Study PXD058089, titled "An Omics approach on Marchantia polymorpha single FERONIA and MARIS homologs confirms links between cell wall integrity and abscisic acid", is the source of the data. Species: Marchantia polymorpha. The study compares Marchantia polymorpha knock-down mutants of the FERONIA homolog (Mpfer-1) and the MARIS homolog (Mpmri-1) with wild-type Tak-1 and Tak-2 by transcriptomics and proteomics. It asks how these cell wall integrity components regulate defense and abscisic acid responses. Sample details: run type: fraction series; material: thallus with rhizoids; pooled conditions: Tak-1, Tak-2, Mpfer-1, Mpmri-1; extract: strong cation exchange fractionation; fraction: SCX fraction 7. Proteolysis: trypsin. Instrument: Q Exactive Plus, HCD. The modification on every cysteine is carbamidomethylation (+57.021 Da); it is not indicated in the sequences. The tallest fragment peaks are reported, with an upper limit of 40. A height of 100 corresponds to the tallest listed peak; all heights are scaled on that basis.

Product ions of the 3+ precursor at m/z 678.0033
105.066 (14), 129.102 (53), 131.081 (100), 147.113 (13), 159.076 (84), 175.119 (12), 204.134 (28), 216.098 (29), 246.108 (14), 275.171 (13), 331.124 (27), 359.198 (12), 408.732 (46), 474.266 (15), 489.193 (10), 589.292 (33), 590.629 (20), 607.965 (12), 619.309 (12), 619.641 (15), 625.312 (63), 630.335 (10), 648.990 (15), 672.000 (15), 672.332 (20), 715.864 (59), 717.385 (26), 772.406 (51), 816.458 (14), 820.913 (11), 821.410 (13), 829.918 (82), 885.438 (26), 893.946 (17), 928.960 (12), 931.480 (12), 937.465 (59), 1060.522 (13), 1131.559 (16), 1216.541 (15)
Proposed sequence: SASQDLGNKAEDVKDQAAGK - 99%
PTMs: none | Chemical formula: C82H138N26O34 | Precursor error: +0.6 ppm | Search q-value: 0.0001 | Protein match: Uncharacterized protein (AXG93_638s1150, A0A176W523) | Protein positions: 125-144 | Observed mass: 2030.988 Da | Order not shown by the fragments: G7-N8, Q16-A17
Peak assignments:
* 147.113 = y1
* 204.134 = y2
* 275.171 = y3
* 474.266 = y5
* 589.292 = y6
* 717.385 = y7
* 359.198 = y7^2
* 816.458 = y8
* 408.732 = y8^2
* 931.480 = y9
* 1060.522 = y10
* 1131.559 = y11
* 630.335 = y12^2
* 715.864 = y14^2
* 772.406 = y15^2
* 829.918 = y16^2
* 893.946 = y17^2
* 937.465 = y18^2
* 625.312 = y18^3
* 648.990 = y19^3
* 159.076 = b2
* 246.108 = b3
* 489.193 = b5
* 1216.541 = b12
* 129.102 = y1-18
* 820.913 = y16-18^2
* 821.410 = y16-17^2
* 885.438 = y17-17^2
* 131.081 = a2
* 672.000 = prec-18^3
* 672.332 = prec-17^3
* 216.098 = SQ internal
* 331.124 = SQD internal